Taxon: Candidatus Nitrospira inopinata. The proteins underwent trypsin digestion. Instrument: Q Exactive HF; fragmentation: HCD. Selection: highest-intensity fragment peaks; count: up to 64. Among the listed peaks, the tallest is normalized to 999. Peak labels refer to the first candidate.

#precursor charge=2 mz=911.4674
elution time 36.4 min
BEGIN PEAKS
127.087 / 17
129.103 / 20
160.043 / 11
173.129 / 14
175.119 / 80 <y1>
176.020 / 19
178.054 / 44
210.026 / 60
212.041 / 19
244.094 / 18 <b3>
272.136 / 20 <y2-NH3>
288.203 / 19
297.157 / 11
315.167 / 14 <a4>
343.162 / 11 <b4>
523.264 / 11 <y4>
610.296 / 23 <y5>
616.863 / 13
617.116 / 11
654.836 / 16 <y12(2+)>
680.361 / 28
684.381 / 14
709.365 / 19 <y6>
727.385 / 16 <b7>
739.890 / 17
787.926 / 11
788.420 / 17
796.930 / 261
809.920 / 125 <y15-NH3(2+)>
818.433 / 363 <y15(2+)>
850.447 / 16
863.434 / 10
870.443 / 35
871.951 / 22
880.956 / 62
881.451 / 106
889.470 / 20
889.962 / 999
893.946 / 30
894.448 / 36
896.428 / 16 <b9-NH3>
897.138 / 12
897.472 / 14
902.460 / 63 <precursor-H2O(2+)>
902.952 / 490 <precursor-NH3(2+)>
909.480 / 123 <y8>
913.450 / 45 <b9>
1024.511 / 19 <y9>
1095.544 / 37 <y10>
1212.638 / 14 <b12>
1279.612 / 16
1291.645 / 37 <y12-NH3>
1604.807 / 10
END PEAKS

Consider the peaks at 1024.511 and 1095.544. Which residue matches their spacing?
The distance between the peaks is 71.033, which fits the residue mass of alanine (A), 71.037.

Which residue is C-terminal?
Arginine (R)

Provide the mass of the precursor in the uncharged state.
Subtract 1.00728 from the m/z and multiply the result by 2: 1820.920 Da.

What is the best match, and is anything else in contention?
1. ADGVK(carb)GRADSIVSSFNR | good